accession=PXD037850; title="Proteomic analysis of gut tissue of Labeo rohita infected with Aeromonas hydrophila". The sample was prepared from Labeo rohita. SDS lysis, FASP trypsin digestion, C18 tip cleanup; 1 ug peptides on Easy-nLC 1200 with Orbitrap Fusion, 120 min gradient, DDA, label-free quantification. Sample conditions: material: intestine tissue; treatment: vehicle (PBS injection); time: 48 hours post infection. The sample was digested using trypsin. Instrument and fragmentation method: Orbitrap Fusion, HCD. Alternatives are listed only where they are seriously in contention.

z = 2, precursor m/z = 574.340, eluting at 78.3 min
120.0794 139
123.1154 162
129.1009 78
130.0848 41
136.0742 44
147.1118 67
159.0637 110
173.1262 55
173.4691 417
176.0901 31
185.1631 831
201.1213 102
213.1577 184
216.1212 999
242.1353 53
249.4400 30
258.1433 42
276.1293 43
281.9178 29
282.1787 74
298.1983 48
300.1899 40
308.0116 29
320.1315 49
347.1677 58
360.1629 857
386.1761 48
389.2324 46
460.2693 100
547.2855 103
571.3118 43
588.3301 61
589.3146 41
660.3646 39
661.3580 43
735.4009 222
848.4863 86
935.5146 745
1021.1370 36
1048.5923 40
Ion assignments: 147.1118: y1, 389.2324: y3, 460.2693: y4, 588.3301: y5, 735.4009: y6, 848.4863: y7, 935.5146: y8, 1048.5923: y9, 213.1577: b2, 300.1899: b3, 129.1009: y1-18, 130.0848: y1-17, 258.1433: y2-18, 571.3118: y5-17, 282.1787: b3-18, 185.1631: a2, 173.1262: int IS-28, 201.1213: int IS, 347.1677: int FQA, 120.0794: immonium F
Putative IDs:
  VISLFQAIEK [0.99]
PTMs: none
Formula: C54H90N12O15
Calculated monoisotopic mass: 1146.6649 Da
Cleavages seen: 8 of 9
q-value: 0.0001
Taxon: Labeo rohita
Precursor neutral mass: 1146.665 Da
Stretches of unproven order: I8-E9